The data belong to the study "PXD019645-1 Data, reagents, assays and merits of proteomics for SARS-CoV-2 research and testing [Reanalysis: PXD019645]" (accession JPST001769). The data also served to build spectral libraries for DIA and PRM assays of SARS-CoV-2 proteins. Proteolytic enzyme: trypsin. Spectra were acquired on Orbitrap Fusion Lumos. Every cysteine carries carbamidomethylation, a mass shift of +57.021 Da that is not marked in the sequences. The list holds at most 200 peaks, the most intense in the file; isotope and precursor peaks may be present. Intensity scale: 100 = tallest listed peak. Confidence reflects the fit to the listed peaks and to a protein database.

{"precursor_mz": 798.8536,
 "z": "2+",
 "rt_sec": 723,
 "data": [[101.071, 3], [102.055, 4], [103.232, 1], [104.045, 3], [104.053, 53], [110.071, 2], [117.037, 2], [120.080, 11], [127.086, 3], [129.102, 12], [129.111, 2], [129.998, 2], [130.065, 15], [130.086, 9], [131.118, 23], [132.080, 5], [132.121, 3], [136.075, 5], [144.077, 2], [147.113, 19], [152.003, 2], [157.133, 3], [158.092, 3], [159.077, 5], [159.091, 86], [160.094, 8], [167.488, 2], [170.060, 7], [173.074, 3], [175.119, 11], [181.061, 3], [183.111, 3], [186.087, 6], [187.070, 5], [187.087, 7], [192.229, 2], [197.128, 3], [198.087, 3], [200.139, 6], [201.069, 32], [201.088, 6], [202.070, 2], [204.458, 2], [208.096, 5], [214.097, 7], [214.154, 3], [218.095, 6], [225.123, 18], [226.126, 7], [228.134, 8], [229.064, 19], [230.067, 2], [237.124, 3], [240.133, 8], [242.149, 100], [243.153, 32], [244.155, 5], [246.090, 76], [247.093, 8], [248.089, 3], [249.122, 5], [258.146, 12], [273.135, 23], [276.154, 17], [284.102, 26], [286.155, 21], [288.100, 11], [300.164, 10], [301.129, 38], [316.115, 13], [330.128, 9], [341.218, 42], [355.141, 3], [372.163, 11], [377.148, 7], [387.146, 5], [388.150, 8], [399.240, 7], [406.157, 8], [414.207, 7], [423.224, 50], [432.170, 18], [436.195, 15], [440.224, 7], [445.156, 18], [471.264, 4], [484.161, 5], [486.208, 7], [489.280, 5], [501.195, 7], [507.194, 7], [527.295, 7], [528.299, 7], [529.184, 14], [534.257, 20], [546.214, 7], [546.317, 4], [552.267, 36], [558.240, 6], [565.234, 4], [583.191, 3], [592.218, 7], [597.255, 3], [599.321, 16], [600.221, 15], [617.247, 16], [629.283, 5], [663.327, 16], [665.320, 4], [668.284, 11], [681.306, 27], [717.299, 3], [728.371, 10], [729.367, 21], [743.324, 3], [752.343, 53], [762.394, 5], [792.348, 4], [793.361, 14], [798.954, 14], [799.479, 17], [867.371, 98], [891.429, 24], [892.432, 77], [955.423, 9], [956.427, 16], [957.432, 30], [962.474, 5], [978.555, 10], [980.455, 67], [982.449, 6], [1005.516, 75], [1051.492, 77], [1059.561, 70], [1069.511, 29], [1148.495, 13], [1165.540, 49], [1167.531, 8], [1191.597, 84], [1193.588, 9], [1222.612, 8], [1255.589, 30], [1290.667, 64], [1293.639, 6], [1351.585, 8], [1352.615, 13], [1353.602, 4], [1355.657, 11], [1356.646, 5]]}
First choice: MNWNAIDAEEFEK (confidence 99%)
Modified residues: none | Elemental formula: C70H101N17O24S | Calculated mass: 1595.6926 Da | Precursor error: +0.0 ppm | Intensity explained: 41% | Backbone bonds with an ion: 11 of 12 | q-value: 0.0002 | Stretches of unproven order: M1-N2
Matched peaks: Imm-E 102.055, Imm-M 104.053, Imm-F 120.080, y1-18 129.102, y1-17 130.086, y1 147.113, Imm-W 159.091, Imm-W isotope 160.094, a2 218.095, b2-17 229.064, b2-17 isotope 230.067, b2 246.090, b2 isotope 247.093, y2-18 258.146, y2 276.154, internal DAE 316.115, internal AEE 330.128, internal WNA 372.163, internal EEF-18 388.150, internal EEF 406.157, y3 423.224, b3 432.170, internal DAEE 445.156, internal NWNA 486.208, b4-17 529.184, y4-18 534.257, b4 546.214, y4 552.267, b5-17 600.221, b5 617.247, y5 681.306, y6 752.343, y7 867.371, y8 980.455, y9 1051.492, y10-17 1148.495, y10 1165.540
Likely also present: IQVWLYEQVNM[Oxidation]R (2+), giving y1 175.119, b2 242.149, b3 341.218, y3 436.195, b4 527.295, y5 663.327, y7 955.423